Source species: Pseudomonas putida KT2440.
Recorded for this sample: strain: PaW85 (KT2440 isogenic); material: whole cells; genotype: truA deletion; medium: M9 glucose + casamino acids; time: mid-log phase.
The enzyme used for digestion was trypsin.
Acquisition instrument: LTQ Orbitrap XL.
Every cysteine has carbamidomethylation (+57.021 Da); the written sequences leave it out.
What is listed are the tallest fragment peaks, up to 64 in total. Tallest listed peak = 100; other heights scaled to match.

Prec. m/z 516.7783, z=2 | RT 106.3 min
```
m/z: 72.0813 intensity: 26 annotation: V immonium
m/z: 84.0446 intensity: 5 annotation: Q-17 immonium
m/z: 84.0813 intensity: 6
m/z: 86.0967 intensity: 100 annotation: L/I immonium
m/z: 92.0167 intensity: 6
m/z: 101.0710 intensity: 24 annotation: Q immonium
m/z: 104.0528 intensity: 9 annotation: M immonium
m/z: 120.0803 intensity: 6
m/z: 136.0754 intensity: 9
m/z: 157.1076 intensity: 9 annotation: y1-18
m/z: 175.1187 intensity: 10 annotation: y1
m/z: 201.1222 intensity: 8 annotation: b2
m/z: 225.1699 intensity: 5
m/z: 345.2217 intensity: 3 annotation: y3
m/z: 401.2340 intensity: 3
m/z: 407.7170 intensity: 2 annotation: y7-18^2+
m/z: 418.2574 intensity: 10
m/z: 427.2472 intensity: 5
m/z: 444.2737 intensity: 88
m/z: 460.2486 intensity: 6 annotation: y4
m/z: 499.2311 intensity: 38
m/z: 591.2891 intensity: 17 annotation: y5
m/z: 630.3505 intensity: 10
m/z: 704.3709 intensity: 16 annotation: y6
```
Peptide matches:
1. LSQLMDVAR (confidence 0.99)
PTMs: none | Mass error: -1.3 ppm | Intensity explained: 56% | Neutral mass: 1031.542 Da